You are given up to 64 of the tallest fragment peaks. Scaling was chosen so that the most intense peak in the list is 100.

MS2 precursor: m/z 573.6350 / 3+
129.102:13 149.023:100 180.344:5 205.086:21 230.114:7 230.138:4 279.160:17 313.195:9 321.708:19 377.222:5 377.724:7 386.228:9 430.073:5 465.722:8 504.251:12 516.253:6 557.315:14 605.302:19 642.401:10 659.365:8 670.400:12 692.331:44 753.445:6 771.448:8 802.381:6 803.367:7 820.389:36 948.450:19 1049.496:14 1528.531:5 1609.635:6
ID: RKGSQITQQSTNQSR
Chance of being right: 99%
Modified residues: none
Elemental formula: C67H119N27O26
Calculated mass: 1717.8820 Da
Mass error: +0.7 ppm
Share of listed intensity explained: 56%
Measured neutral mass: 1717.883 Da
Order not fixed by the main ion series: R1-Q5, N12-R15
Marked peaks:
504.251	y_4
605.302	y_5
692.331	y_6
820.389	y_7
948.450	y_8
1049.496	y_9
557.315	b_5
279.160	b_5^2+
670.400	b_6
771.448	b_7
386.228	b_7^2+
802.381	y_7-H2O
803.367	y_7-NH3
465.722	y_8-H2O^2+
516.253	y_9-H2O^2+
753.445	b_7-H2O
377.222	b_7-H2O^2+
642.401	a_6
230.114	int TQ

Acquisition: Species in the dataset: Homo sapiens and Mus musculus. Enzyme: trypsin. These spectra were measured on Q Exactive.